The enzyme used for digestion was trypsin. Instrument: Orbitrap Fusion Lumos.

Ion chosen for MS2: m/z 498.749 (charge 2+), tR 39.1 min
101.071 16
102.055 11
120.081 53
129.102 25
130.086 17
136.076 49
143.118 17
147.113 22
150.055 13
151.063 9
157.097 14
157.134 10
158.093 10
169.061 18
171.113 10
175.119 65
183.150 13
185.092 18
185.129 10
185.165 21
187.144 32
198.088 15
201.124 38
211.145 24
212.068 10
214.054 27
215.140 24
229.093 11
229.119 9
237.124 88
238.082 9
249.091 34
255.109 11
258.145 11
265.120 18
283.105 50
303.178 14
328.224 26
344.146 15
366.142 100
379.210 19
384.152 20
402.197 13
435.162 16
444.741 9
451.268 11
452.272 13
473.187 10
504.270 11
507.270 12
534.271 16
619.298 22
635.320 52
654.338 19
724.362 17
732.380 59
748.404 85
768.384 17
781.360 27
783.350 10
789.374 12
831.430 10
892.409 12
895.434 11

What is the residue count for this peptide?
The peptide has 8 residues.

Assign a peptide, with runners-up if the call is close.
TYIDDLEK
How sure: 99%

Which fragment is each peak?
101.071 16 unassigned
102.055 11 immonium E
120.081 53 unassigned
129.102 25 y1-H2O
130.086 17 y1-NH3
136.076 49 immonium Y
143.118 17 unassigned
147.113 22 y1
150.055 13 unassigned
151.063 9 unassigned
157.097 14 unassigned
157.134 10 unassigned
158.093 10 unassigned
169.061 18 unassigned
171.113 10 unassigned
175.119 65 unassigned
183.150 13 unassigned
185.092 18 unassigned
185.129 10 unassigned
185.165 21 unassigned
187.144 32 unassigned
198.088 15 unassigned
201.124 38 unassigned
211.145 24 unassigned
212.068 10 unassigned
214.054 27 unassigned
215.140 24 unassigned
229.093 11 unassigned
229.119 9 unassigned
237.124 88 a2
238.082 9 unassigned
249.091 34 unassigned
255.109 11 unassigned
258.145 11 y2-H2O
265.120 18 b2
283.105 50 unassigned
303.178 14 unassigned
328.224 26 unassigned
344.146 15 internal IDD
366.142 100 unassigned
379.210 19 unassigned
384.152 20 unassigned
402.197 13 unassigned
435.162 16 unassigned
444.741 9 unassigned
451.268 11 unassigned
452.272 13 unassigned
473.187 10 internal DDLE
504.270 11 y4
507.270 12 unassigned
534.271 16 unassigned
619.298 22 y5
635.320 52 unassigned
654.338 19 unassigned
724.362 17 unassigned
732.380 59 y6
748.404 85 unassigned
768.384 17 unassigned
781.360 27 unassigned
783.350 10 unassigned
789.374 12 unassigned
831.430 10 unassigned
892.409 12 unassigned
895.434 11 y7

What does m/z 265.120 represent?
m/z 265.120 represents b2, namely the first 2 residues (TY), charge 1+.

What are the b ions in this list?
b2.